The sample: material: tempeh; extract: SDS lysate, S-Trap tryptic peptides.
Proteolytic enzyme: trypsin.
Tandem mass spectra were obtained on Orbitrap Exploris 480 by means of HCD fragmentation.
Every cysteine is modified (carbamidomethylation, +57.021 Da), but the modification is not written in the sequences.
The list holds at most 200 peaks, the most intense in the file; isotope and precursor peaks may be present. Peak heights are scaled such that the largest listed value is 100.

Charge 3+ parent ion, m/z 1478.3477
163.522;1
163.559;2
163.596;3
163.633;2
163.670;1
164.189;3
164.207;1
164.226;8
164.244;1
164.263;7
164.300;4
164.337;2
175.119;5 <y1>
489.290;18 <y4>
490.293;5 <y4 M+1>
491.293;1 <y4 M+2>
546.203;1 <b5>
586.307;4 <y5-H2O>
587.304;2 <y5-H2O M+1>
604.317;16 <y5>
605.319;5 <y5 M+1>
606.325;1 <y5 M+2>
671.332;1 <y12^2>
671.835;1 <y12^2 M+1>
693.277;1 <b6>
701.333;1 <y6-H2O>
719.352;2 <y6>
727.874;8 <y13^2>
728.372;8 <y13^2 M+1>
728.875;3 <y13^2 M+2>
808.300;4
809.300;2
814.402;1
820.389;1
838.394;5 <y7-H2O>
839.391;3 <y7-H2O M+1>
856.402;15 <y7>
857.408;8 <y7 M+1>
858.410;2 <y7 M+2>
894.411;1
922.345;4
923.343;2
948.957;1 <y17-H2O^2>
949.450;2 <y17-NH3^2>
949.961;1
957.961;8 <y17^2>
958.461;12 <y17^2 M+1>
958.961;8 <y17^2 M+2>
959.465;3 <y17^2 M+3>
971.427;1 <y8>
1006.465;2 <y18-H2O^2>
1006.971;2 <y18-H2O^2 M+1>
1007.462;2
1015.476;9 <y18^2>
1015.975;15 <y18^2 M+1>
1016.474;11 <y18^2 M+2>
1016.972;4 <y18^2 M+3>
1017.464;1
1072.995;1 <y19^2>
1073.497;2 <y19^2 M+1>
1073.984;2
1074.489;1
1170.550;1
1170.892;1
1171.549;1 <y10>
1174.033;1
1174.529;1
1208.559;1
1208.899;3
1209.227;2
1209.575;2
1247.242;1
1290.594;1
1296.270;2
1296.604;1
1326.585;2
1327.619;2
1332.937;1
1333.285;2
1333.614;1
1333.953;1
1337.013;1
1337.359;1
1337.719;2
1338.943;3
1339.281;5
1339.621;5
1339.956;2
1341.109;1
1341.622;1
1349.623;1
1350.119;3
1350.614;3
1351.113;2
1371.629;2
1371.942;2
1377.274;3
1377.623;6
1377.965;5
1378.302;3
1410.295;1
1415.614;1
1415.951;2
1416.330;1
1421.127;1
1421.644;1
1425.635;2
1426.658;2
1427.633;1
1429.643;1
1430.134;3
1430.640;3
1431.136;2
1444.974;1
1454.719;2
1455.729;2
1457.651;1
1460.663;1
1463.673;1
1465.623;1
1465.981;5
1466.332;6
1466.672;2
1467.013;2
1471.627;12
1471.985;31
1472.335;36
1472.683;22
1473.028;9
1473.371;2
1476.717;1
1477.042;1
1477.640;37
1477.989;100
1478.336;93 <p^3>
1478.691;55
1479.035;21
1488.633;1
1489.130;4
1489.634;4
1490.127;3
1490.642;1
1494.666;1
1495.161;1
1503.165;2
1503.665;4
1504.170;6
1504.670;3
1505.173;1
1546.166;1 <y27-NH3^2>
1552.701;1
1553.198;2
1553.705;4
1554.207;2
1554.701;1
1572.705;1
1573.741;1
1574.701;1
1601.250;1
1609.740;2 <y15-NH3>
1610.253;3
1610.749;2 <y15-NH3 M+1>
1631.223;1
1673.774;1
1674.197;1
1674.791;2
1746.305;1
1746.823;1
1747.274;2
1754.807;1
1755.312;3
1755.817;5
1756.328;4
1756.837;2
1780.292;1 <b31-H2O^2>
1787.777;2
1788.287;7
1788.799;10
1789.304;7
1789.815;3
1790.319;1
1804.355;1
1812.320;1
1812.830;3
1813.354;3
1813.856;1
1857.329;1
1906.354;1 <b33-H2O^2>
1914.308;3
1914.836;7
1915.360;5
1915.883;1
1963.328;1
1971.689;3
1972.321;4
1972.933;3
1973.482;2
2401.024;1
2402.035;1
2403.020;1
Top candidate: VSDDEFNNYKLVFCTQQAEDDKCGDIGISIDHDDGTRR - 90%
Modified residues: only the fixed ones; Formula: C184H282N54O70S2; Calculated mass: 4431.9608 Da; Mass error: +13.6 ppm; Share of listed intensity explained: 31%